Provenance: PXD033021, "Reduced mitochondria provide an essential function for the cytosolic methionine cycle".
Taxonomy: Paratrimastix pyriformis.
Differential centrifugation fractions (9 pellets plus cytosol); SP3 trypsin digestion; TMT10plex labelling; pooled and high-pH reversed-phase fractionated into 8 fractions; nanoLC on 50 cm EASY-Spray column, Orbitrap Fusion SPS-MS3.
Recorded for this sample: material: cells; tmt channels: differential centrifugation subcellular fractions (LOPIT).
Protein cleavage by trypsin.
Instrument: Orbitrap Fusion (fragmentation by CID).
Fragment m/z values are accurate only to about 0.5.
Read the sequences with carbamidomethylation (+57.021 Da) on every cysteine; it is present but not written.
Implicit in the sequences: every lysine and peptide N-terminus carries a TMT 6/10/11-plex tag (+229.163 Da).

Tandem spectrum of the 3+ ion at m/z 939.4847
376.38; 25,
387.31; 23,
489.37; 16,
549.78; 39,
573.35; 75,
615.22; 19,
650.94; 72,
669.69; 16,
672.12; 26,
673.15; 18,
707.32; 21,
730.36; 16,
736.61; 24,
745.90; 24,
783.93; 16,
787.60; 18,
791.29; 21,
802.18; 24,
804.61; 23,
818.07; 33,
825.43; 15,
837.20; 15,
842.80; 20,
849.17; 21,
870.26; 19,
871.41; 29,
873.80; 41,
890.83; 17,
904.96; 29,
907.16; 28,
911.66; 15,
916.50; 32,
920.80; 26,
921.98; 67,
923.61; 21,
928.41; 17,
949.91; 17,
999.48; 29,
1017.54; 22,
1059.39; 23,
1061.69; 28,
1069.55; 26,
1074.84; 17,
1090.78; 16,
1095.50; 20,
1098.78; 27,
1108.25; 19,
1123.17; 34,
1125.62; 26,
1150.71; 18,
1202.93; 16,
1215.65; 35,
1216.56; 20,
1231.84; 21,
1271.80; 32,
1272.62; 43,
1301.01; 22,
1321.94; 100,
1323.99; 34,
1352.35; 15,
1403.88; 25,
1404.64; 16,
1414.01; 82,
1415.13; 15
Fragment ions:
y3 +LVR	387.31
y4 +W	573.35
y6 +DV	787.60
y7 +E	916.50
y10 +DSL	1231.84
y12 +GD	1403.88
y19++	1095.50
b7	999.48
b10++ +VMA	650.94
b11 +I	1414.01
b11++	707.32
b20++	1215.65
b21++ +L	1272.62
b22++ +V	1321.94
b11 isotope	1415.13
Leading candidate: LVEGQNEVMAIGDDSLEDVWLVR
Posterior probability: 0.99
PTMs: only the fixed ones
Formula: C120[13C]4H199N30[15N]O41S
Backbone bonds with an ion: 11 of 22
Source protein: Cation channel family protein (PAPYR_841, A0ABQ8UZM6)
Residues: 410-432
Precursor neutral mass: 2815.432 Da
Order not shown by the fragments: L1-G4, Q5-E7, V8-A10, G12-D13, D14-L16, D18-V19